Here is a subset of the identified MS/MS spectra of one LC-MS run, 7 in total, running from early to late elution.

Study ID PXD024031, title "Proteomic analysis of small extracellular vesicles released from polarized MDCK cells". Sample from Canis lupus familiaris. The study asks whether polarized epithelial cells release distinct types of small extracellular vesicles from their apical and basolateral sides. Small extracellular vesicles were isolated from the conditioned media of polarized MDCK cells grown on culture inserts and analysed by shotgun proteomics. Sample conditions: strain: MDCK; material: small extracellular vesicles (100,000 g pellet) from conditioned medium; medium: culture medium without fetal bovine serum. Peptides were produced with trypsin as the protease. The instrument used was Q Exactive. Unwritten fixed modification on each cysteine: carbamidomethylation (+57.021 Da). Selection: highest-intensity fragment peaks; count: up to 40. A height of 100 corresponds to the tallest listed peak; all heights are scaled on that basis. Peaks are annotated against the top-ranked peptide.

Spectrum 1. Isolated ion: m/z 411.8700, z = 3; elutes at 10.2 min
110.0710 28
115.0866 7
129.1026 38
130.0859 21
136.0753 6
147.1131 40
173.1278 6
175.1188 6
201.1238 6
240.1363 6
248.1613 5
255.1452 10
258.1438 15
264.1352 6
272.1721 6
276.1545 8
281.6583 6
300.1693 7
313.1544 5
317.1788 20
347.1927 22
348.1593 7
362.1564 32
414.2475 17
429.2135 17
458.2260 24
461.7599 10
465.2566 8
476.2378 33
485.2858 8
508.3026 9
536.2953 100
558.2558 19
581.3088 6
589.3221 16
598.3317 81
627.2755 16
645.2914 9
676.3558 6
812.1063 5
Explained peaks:
- 129.1026: y1-H2O+
- 130.0859: y1-NH3+
- 147.1131: y1+
- 258.1438: y2-H2O+
- 272.1721: a4+
- 276.1545: y2+
- 300.1693: b4+
- 347.1927: y3+
- 429.2135: b5+
- 458.2260: y4-H2O+
- 476.2378: y4+
- 558.2558: b6+
- 589.3221: y5+
- 627.2755: b7-H2O+
- 645.2914: b7+
- 676.3558: y6+
Possible identities:
1) KGGGEESLEAEK (confidence 0.99)
Precursor error: -0.2 ppm; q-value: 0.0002

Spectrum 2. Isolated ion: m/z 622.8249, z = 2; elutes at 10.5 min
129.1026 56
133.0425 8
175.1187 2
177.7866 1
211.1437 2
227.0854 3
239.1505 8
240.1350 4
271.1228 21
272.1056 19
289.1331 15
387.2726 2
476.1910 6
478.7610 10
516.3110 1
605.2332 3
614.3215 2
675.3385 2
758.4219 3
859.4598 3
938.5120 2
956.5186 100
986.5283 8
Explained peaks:
- 133.0425: a1+
- 175.1187: y1+
- 271.1228: b2-H2O+
- 272.1056: b2-NH3+
- 289.1331: b2+
- 387.2726: y3+
- 478.7610: y8++
- 516.3110: y4+
- 614.3215: parent-NH3++
- 758.4219: y6+
- 859.4598: y7+
- 938.5120: y8-H2O+
- 956.5186: y8+
Possible identities:
1) CKPTNQEIVR (confidence 0.99)
Precursor error: +0.8 ppm; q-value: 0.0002

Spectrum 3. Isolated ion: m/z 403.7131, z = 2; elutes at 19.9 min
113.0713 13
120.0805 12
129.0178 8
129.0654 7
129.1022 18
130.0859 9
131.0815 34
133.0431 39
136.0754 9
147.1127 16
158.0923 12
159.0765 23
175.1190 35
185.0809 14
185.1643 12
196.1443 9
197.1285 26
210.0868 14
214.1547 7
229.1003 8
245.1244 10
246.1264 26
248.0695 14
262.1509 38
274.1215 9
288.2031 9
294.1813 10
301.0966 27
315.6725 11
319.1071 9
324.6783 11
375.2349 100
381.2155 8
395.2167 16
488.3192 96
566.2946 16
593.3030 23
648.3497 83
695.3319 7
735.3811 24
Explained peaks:
- 131.0815: a2+
- 133.0431: imm C(cam)
- 158.0923: y1-NH3+
- 159.0765: b2+
- 175.1190: y1+
- 245.1244: y2-NH3+
- 246.1264: CL-CO internal
- 248.0695: SC internal
- 262.1509: y2+
- 274.1215: CL internal
- 301.0966: b3-H2O+
- 315.6725: y5-H2O++
- 319.1071: b3+
- 324.6783: y5++
- 375.2349: y3+
- 488.3192: y4+
- 648.3497: y5+
- 735.3811: y6+
Possible identities:
1) ASCLLSR (confidence 0.99)
Precursor error: +0.0 ppm; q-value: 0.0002

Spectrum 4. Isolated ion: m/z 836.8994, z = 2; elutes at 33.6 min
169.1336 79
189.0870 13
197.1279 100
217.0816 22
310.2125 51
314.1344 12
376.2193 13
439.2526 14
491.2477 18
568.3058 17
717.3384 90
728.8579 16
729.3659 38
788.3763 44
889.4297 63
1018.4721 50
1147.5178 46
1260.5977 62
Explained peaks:
- 169.1336: PV-CO internal
- 189.0870: a2+
- 197.1279: PV internal
- 217.0816: b2+
- 310.2125: PVL internal
- 314.1344: b3+
- 376.2193: y3+
- 439.2526: EPVL internal
- 491.2477: y4+
- 717.3384: y6+
- 728.8579: y13++
- 788.3763: y7+
- 889.4297: y8+
- 1018.4721: y9+
- 1147.5178: y10+
- 1260.5977: y11+
Possible identities:
1) SEPVLEETAPEDTQK (confidence 0.99)
Precursor error: +0.2 ppm; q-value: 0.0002

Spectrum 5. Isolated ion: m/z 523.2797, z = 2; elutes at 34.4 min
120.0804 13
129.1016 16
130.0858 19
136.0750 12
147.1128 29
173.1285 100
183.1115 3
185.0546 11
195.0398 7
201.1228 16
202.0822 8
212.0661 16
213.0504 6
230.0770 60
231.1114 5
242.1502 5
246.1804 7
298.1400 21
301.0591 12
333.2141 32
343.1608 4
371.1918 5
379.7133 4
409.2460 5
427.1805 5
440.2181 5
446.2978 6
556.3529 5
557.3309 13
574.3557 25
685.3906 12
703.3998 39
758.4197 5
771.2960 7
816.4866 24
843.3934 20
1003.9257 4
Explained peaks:
- 129.1016: y1-H2O+
- 130.0858: y1-NH3+
- 147.1128: y1+
- 173.1285: IS-CO internal
- 183.1115: IS-H2O internal
- 201.1228: IS internal
- 202.0822: a2+
- 212.0661: b2-H2O+
- 213.0504: b2-NH3+
- 230.0770: b2+
- 242.1502: QI internal
- 246.1804: y2+
- 333.2141: y3+
- 343.1608: b3+
- 371.1918: LEQ internal
- 446.2978: y4+
- 557.3309: y5-NH3+
- 574.3557: y5+
- 685.3906: y6-H2O+
- 703.3998: y6+
- 816.4866: y7+
Possible identities:
1) DNLEQISVK (confidence 0.99)
Precursor error: -0.3 ppm; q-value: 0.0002

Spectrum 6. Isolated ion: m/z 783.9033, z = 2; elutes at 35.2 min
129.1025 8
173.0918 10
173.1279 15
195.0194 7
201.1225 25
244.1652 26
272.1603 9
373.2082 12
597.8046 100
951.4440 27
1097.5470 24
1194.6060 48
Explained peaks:
- 129.1025: y1-H2O+
- 173.0918: AT internal
- 173.1279: a2+
- 201.1225: b2+
- 244.1652: y2+
- 272.1603: b3+
- 373.2082: b4+
- 597.8046: y11++
- 1097.5470: y10+
- 1194.6060: y11+
Possible identities:
1) SLATPPTEPNSEVPK (confidence 0.90)
Precursor error: -1.1 ppm; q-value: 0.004

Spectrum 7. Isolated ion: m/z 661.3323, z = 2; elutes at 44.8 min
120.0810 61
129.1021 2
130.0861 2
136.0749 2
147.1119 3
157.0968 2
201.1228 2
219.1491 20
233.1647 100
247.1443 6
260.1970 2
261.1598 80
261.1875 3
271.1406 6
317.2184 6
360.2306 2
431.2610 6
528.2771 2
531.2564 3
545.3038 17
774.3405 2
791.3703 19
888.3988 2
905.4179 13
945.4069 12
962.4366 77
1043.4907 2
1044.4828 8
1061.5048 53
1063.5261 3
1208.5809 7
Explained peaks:
- 120.0810: imm F
- 129.1021: y1-H2O+
- 130.0861: y1-NH3+
- 147.1119: y1+
- 157.0968: VG internal
- 219.1491: FV-CO internal
- 233.1647: a2+
- 247.1443: FV internal
- 260.1970: y2+
- 261.1598: b2+
- 271.1406: VGN internal
- 317.2184: y3+
- 360.2306: b3+
- 431.2610: y4+
- 528.2771: y5-NH3+
- 531.2564: y10++
- 545.3038: y5+
- 774.3405: y7-NH3+
- 791.3703: y7+
- 905.4179: y8+
- 945.4069: y9-NH3+
- 962.4366: y9+
- 1043.4907: y10-H2O+
- 1044.4828: y10-NH3+
- 1061.5048: y10+
- 1208.5809: y11+
Possible identities:
1) IFVGNMDNNGLK (confidence 0.99)
Precursor error: +0.3 ppm; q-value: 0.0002